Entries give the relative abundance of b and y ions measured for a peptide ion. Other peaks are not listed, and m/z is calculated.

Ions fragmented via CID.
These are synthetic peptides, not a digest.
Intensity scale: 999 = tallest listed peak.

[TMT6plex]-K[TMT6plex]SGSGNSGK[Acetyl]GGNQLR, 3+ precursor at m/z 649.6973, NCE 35
265.656, 20 y4(2+)
288.203, 70 y2
294.167, 70 y5(2+)
322.677, 100 y6(2+)
337.734, 90 b2(2+)
366.244, 110 b3(2+)
407.730, 90 y7(2+)
409.760, 120 b4(2+)
416.262, 230 y3
436.241, 50 y8(2+)
438.271, 160 b5(2+)
479.757, 110 y9(2+)
495.293, 959 b6(2+)
530.305, 220 y4
536.778, 140 y10(2+)
538.809, 460 b7(2+)
565.289, 140 y11(2+)
567.319, 360 b8(2+)
587.326, 410 y5
608.805, 370 y12(2+)
637.316, 390 y13(2+)
644.347, 999 y6
652.372, 110 b9(2+)
674.460, 120 b2
680.832, 400 y14(2+)
709.394, 400 b11(2+)
731.482, 100 b3
766.415, 709 b12(2+)
814.453, 280 y7
818.514, 100 b4
830.444, 889 b13(2+)
871.474, 400 y8
875.535, 110 b5
886.986, 669 b14(2+)
958.506, 420 y9
989.578, 120 b6
1072.549, 80 y10
1076.610, 40 b7
1129.571, 70 y11
1133.631, 70 b8
1216.603, 20 y12
1273.624, 30 y13
1360.656, 70 y14

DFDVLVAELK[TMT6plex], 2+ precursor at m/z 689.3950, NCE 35
376.276, 999 y1
378.130, 70 b3
477.198, 120 b4
489.360, 699 y2
500.834, 10 y7(2+)
558.347, 30 y8(2+)
590.282, 330 b5
618.402, 370 y3
631.882, 10 y9(2+)
760.388, 260 b7
788.508, 230 y5
889.430, 420 b8
901.592, 140 y6
1000.660, 40 y7
1002.514, 719 b9

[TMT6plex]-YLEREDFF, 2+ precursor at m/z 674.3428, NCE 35
313.155, 10 y2
393.234, 30 b1
396.234, 40 b4(2+)
460.756, 40 b5(2+)
506.318, 40 b2
518.269, 999 b6(2+)
591.803, 110 b7(2+)
635.360, 90 b3
713.325, 40 y5
842.368, 10 y6
955.452, 40 y7

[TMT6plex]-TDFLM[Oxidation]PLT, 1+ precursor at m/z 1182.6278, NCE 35
446.245, 210 b2
593.313, 170 b3
706.397, 529 b4
852.417, 20 y7
853.433, 999 b5
950.485, 30 b6
1063.570, 519 b7

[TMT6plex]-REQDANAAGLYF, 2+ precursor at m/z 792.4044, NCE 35
329.150, 80 y2
386.271, 20 b1
472.243, 80 b6(2+)
499.255, 60 y4
507.762, 120 b7(2+)
515.314, 20 b2
543.281, 220 b8(2+)
570.292, 10 y5
571.791, 889 b9(2+)
628.333, 999 b10(2+)
643.372, 50 b3
709.865, 899 b11(2+)
758.399, 280 b4
826.409, 20 y8
829.437, 30 b5
943.479, 60 b6
1014.517, 60 b7
1069.495, 10 y10
1085.554, 110 b8
1142.575, 130 b9
1255.659, 190 b10

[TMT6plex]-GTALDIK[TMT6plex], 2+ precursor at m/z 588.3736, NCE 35
287.192, 30 b1
359.239, 10 y4(2+)
376.276, 290 y1
388.239, 60 b2
459.276, 100 b3
489.360, 999 y2
572.361, 100 b4
604.387, 90 y3
687.387, 979 b5
717.471, 70 y4
788.508, 70 y5
800.472, 130 b6
889.556, 50 y6

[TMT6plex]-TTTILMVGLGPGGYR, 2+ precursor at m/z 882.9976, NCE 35
331.218, 140 b1
338.182, 10 y2
360.195, 30 y7(2+)
388.706, 60 y8(2+)
395.204, 30 y3
432.266, 200 b2
452.225, 20 y4
503.761, 10 y10(2+)
533.313, 410 b3
549.278, 160 y5
560.303, 20 y11(2+)
606.299, 360 y6
616.845, 30 y12(2+)
646.397, 589 b4
667.368, 30 y13(2+)
719.383, 200 y7
759.481, 999 b5
776.405, 829 y8
875.473, 330 y9
890.522, 480 b6
989.590, 559 b7
1006.514, 669 y10
1046.612, 380 b8
1119.598, 929 y11
1159.696, 230 b9
1216.717, 170 b10
1232.682, 310 y12
1333.730, 280 y13
1370.792, 20 b12
1427.813, 30 b13
1434.777, 380 y14
1590.876, 70 b14